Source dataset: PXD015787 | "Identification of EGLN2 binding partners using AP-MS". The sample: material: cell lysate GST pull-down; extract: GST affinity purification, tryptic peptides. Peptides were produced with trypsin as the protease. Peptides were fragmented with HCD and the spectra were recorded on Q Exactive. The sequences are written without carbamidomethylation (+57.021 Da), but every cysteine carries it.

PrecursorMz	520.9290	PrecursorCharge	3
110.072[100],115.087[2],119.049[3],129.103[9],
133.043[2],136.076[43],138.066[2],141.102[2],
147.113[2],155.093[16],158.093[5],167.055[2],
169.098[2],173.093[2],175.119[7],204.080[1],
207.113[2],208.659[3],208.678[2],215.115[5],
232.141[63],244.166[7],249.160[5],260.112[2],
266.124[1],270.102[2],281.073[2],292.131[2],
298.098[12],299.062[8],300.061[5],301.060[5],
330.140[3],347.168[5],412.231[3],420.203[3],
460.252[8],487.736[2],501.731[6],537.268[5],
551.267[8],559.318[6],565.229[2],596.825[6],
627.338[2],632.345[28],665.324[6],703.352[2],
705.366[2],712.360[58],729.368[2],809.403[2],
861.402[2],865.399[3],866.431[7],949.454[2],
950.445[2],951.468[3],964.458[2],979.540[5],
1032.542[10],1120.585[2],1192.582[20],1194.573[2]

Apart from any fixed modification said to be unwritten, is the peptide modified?
Yes. On the peptide: deamidation on N12.

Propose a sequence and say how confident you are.
1) HCAGRLGSYVIN[Deamidated]GR (confidence 0.99)

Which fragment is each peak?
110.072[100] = imm(H),115.087[2] = ?,119.049[3] = ?,129.103[9] = ?,
133.043[2] = imm(C(cam)),136.076[43] = imm(Y),138.066[2] = ?,141.102[2] = ?,
147.113[2] = ?,155.093[16] = ?,158.093[5] = y1-NH3,167.055[2] = ?,
169.098[2] = ?,173.093[2] = ?,175.119[7] = y1,204.080[1] = ?,
207.113[2] = ?,208.659[3] = ?,208.678[2] = ?,215.115[5] = y2-NH3,
232.141[63] = y2,244.166[7] = ?,249.160[5] = ?,260.112[2] = ?,
266.124[1] = ?,270.102[2] = a2,281.073[2] = ?,292.131[2] = ?,
298.098[12] = b2,299.062[8] = ?,300.061[5] = ?,301.060[5] = ?,
330.140[3] = y3-NH3,347.168[5] = y3,412.231[3] = ?,420.203[3] = b8^2+,
460.252[8] = y4,487.736[2] = ?,501.731[6] = b9^2+,537.268[5] = ?,
551.267[8] = b10^2+,559.318[6] = y5,565.229[2] = b5-NH3,596.825[6] = y11^2+,
627.338[2] = ?,632.345[28] = y12^2+,665.324[6] = b12^2+,703.352[2] = y13-H2O^2+,
705.366[2] = ?,712.360[58] = y13^2+,729.368[2] = ?,809.403[2] = ?,
861.402[2] = ?,865.399[3] = ?,866.431[7] = y8,949.454[2] = ?,
950.445[2] = ?,951.468[3] = ?,964.458[2] = ?,979.540[5] = ?,
1032.542[10] = ?,1120.585[2] = ?,1192.582[20] = ?,1194.573[2] = ?

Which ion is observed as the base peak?
What appears at m/z 110.072 is imm(H), namely the immonium ion of histidine.

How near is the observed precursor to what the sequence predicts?
Theoretical m/z 520.9282; mass error +1.6 ppm.

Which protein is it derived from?
Prolyl hydroxylase EGLN2 (EGLN2, Q96KS0), residues 266 to 279.

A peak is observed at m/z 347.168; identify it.
m/z 347.168 is assigned as y3, that is, the last 3 residues (NGR), charge 1+.